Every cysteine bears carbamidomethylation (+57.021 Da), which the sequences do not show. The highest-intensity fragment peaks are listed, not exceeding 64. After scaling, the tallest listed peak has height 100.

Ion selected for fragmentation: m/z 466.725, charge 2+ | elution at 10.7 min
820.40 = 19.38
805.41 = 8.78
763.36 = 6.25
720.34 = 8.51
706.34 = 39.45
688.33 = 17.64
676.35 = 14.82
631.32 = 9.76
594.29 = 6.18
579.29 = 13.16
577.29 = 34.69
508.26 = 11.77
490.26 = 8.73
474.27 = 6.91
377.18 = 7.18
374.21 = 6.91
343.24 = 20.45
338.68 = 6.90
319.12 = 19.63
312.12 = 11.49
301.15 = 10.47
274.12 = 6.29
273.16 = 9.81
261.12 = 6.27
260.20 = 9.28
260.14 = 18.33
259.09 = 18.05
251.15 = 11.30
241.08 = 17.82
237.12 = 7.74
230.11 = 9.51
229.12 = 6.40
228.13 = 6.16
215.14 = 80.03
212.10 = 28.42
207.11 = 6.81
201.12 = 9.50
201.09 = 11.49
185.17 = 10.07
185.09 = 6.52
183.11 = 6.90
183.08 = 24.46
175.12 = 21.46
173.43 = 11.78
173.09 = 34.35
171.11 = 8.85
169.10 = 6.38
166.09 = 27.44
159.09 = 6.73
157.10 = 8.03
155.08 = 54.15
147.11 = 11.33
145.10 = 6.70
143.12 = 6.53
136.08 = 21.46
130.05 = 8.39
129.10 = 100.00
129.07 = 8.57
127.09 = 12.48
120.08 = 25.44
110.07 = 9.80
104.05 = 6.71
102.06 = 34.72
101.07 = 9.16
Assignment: EAEEMKPV
Estimated confidence: high
Formula: C39H65N9O15S; Matched intensity: 22%; Backbone bonds with an ion: 4 of 7; Observed mass: 931.435 Da; Termini: one end was not made by the enzyme; Residues whose order the peaks leave open: E1-A2, P7-V8
Peak annotations: 215.14 -> y2 +PV, 343.24 -> y3 +K, 474.27 -> y4 +M, 201.09 -> b2 +EA, 183.08 -> b2-H2O, 312.12 -> b3-H2O, 102.06 -> a1, 173.09 -> a2, 104.05 -> imm. M

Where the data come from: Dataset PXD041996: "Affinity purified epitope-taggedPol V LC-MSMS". Organism of origin: Arabidopsis thaliana. Recorded for this sample: strain: T87 cell line; material: cultured cells; genotype: stably expressing 3xFLAG-10xHis-NRPE1 and GFP; extract: anti-FLAG affinity purified Pol V complex; medium: JPL3 medium. The digest was prepared with trypsin. Spectra were acquired by HCD fragmentation; the instrument was Q Exactive.